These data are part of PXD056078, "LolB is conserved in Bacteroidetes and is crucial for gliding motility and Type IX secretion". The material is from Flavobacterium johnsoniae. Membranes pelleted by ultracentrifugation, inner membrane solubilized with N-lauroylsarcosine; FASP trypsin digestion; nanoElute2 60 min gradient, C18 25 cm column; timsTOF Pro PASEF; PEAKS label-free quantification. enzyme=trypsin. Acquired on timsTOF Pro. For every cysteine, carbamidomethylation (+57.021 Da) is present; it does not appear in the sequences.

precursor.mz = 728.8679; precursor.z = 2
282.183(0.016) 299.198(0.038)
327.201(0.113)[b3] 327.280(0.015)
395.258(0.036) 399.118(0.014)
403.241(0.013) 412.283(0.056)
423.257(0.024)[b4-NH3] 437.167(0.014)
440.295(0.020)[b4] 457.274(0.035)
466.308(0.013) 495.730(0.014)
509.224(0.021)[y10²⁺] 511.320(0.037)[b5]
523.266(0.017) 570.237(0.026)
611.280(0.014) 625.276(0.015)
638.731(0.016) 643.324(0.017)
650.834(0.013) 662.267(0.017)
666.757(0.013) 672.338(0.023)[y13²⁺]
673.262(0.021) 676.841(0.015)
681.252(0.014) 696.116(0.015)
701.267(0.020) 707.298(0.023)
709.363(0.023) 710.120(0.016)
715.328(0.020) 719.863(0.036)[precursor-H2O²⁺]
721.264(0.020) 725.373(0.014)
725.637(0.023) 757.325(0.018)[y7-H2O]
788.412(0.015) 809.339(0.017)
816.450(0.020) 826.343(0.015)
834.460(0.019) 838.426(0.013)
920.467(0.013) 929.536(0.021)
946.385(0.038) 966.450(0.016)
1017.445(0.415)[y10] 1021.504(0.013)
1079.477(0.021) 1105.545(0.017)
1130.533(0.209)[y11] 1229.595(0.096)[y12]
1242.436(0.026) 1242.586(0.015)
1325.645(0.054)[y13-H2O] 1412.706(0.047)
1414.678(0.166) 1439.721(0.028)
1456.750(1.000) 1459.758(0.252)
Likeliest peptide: LNVIANGEDTSVN(-nh3)K
Confidence: speculative
Next best: LNVIAN(-nh3)GEDTSVNK, speculative
Same sequence; the site is what is uncertain.
Observed mass: 1455.721 Da